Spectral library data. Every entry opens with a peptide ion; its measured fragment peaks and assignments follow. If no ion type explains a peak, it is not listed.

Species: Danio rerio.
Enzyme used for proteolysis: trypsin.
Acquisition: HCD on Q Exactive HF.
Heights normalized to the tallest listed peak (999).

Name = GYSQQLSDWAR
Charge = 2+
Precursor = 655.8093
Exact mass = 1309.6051
193.097 -- 999 [a2]; 221.091 -- 688 [b2]; 308.125 -- 314 [b3]; 634.293 -- 889 [y5]; 747.377 -- 541 [y6];
875.428 -- 817 [y7]; 1090.513 -- 661 [y9]
//
Probability: 0.99